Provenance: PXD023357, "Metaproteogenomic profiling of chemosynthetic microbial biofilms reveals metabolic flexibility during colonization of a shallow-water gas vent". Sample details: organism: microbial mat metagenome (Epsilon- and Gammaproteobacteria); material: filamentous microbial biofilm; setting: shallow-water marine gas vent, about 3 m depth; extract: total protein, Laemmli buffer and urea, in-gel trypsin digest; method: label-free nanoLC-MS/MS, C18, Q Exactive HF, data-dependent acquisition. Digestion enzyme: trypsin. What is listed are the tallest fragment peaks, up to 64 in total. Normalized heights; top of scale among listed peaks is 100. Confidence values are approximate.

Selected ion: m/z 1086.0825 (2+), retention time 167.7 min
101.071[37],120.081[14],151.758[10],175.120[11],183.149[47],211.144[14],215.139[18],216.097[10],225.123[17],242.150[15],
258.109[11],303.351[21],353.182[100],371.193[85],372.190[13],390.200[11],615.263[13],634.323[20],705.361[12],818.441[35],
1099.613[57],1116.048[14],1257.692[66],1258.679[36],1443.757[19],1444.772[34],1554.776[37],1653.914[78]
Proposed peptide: ELQFPIWGTPLALAMIENK
Conf.: 0.99
Calculated monoisotopic mass: 2170.1496 Da | Precursor error: +0.4 ppm | Cleavages seen: 9 of 18 | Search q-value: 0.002 | Measured neutral mass: 2170.150 Da | Order not fixed by the main ion series: E1-Q3, P5-I6, G8-T9, P10-A12, M15-I16, E17-K19
Annotation: y_3 at 390.20, y_5 at 634.32, y_6 at 705.36, y_7 at 818.44, y_10 at 1099.61, y_12 at 1257.69, y_13 at 1443.76, y_15 at 1653.91, b_3 at 371.19, y_3-H2O at 372.19, b_2-H2O at 225.12, b_3-H2O at 353.18, a_2 at 215.14, internal PI-CO at 183.15, internal PI at 211.14, internal LQ at 242.15, imm Q at 101.07, imm F at 120.08